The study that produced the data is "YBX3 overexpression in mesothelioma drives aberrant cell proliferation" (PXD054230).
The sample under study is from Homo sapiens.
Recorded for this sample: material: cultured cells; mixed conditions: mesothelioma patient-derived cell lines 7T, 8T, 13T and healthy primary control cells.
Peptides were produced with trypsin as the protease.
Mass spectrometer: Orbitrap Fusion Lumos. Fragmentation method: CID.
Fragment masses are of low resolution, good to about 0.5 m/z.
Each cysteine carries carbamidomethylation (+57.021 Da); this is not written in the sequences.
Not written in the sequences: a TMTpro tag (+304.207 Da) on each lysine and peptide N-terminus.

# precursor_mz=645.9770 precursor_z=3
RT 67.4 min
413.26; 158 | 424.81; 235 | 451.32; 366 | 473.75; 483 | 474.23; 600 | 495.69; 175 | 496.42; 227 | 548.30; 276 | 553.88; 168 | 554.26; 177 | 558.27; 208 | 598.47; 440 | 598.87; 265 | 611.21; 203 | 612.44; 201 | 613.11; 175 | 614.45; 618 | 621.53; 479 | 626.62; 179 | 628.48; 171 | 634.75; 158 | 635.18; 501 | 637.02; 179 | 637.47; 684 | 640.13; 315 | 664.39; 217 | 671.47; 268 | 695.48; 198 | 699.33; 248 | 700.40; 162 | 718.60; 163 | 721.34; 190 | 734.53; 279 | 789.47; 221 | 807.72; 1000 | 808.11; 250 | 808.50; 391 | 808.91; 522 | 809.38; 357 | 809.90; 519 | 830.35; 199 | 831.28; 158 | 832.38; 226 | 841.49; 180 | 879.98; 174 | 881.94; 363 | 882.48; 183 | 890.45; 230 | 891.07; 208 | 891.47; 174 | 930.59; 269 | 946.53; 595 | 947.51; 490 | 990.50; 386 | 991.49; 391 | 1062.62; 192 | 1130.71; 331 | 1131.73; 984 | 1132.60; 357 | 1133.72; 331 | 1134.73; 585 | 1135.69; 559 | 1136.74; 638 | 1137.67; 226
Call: FSCMCPQGYQVVR (confidence 0.90)
Monoisotopic mass: 1934.9126 Da
Precursor mass error: -1.8 ppm
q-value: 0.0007
Species: Homo sapiens
Observed mass: 1934.909 Da
Order not shown by the fragments: F1-M4, P6-Q7, Q10-R13
Peak identities: 474.23 (y8^2+), 946.53 (y8), 990.50 (b5), 640.13 (p-H2O^3+), 699.33 (b3 or y11^2+), 664.39 (y5), 830.35 (b4), 721.34 (y6), 637.02 (b8^2+), 554.26 (y9^2+), 718.60 (b9^2+)